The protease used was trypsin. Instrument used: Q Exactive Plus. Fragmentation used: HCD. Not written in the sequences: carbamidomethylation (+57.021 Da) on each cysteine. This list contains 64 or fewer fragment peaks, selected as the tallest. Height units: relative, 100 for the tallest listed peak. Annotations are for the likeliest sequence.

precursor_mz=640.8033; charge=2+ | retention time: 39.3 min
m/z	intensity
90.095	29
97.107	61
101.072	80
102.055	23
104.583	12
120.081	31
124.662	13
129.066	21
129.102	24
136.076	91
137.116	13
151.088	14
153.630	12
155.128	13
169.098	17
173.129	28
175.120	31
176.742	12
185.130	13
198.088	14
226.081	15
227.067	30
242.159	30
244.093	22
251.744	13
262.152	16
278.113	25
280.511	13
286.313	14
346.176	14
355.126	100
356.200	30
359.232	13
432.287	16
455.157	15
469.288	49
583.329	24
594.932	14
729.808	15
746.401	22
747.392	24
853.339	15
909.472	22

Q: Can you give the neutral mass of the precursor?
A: 1279.592 Da = 2 × (m/z − 1.00728).

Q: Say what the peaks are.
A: 155.128 = y1, 242.159 = y2, 356.200 = y3, 469.288 = y4, 583.329 = y5, 746.401 = y6, 244.093 = b2, 137.116 = y1-H2O, 226.081 = b2-H2O, 227.067 = b2-NH3, 355.126 = b3-NH3, 101.072 = a1, 278.113 = internal-YN, 136.076 = imm(Y)

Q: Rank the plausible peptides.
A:
1) QDQYYNLNSK(+8.01) (99%)

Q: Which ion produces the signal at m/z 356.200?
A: That's y3 at m/z 356.200, in other words the last 3 residues (NSK), charge 1+.

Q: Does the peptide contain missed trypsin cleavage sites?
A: Missed sites: 0.